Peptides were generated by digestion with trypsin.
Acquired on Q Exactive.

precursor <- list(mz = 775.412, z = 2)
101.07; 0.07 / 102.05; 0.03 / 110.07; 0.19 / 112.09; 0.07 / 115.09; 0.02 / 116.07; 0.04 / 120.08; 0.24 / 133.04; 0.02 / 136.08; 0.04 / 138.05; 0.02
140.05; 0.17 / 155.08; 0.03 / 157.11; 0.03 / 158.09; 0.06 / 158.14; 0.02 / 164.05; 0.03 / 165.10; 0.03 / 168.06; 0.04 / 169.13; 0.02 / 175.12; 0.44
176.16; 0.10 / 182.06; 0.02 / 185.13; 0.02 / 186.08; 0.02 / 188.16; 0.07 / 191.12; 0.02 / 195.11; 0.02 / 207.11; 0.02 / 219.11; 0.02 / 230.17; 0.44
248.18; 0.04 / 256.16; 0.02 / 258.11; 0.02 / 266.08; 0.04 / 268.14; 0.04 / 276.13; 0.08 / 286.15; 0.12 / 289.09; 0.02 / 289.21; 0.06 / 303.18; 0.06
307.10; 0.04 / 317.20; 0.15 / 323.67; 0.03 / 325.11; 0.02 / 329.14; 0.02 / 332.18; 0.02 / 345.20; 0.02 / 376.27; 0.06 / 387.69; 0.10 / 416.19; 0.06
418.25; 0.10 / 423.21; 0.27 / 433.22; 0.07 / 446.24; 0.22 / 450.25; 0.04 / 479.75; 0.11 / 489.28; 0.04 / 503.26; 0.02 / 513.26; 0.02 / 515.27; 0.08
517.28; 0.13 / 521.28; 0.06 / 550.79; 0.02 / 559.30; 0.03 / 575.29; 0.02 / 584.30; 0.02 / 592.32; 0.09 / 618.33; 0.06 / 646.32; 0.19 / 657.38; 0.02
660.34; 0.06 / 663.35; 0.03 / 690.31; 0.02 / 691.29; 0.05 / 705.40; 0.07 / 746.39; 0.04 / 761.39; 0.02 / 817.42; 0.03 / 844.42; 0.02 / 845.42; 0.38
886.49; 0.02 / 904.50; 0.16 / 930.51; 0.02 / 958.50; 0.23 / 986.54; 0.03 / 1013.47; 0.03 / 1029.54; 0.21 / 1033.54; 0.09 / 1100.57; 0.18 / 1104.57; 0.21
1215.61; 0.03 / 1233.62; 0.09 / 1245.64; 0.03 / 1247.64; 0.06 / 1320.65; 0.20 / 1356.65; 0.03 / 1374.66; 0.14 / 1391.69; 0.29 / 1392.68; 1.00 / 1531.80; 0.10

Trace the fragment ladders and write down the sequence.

Precursor m/z 775.412 at 2+ works out to 1548.809 Da neutral mass.

The y ions, taken from the C-terminus, build up from water plus a proton (19.018):
y1 175.12: +156.10 = R
y2 303.18: +128.06 = Q
y3 450.25: +147.07 = F
y4 521.28: +71.03 = A
y5 592.32: +71.04 = A
y6 705.40: +113.08 = L/I
y8 904.50: +199.10 = perhaps A + Q (order unknown)
y9 1033.54: +129.04 = E
y10 1104.57: +71.03 = A
y11 1233.62: +129.05 = E
From the last y ion to the whole peptide (MH+): 316.20 = S with the terminal +229.16

b-ion ladder, read starting at the N-terminus, from a single proton (1.007):
b1 317.20: +316.19 = S with the terminal +229.16
b2 446.24: +129.04 = E
b3 517.28: +71.04 = A
b4 646.32: +129.04 = E
b6 845.42: +199.10 = perhaps A + Q (order unknown)
b7 958.50: +113.08 = L/I
b8 1029.54: +71.04 = A
b9 1100.57: +71.03 = A
b10 1247.64: +147.07 = F
From the final b ion to the whole peptide (MH+ minus water): 284.17 = perhaps Q + R (order unknown)

From these steps alone: [TMT6plex]-SEAE[gap 199.10]LAAFQR. L = Leu or Ile.

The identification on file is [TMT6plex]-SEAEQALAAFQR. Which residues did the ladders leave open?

199.10: QA, 199.096 by calculation
Whole peptide: calculated 1548.810 Da, measured 1548.809.

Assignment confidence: very high
Fragment annotation: 175.12 (y1 +R) | 303.18 (y2 +Q) | 450.25 (y3 +F) | 521.28 (y4 +A) | 592.32 (y5 +A) | 705.40 (y6 +L) | 904.50 (y8 +QA) | 1033.54 (y9 +E) | 1104.57 (y10 +A) | 1233.62 (y11 +E) | 317.20 (b1 +[TMT6plex]-S) | 446.24 (b2 +E) | 517.28 (b3 +A) | 646.32 (b4 +E) | 845.42 (b6 +QA) | 958.50 (b7 +L) | 1029.54 (b8 +A) | 1100.57 (b9 +A) | 1247.64 (b10 +F) | 157.11 (y1-H2O) | 158.09 (y1-NH3) | 286.15 (y2-NH3) | 433.22 (y3-NH3) | 575.29 (y5-NH3) | 1215.61 (y11-H2O) | 289.21 (a1) | 418.25 (a2) | 489.28 (a3) | 618.33 (a4) | 817.42 (a6) | 930.51 (a7) | 185.13 (internal AL) | 191.12 (internal AF-CO) | 219.11 (internal AF) | 256.16 (internal ALA) | 258.11 (internal EQ) | 276.13 (internal FQ) | 329.14 (internal AEQ) | 101.07 (Imm-Q) | 102.05 (Imm-E) | 112.09 (Imm-R-NH3) | 120.08 (Imm-F) | 230.17 (whole tag)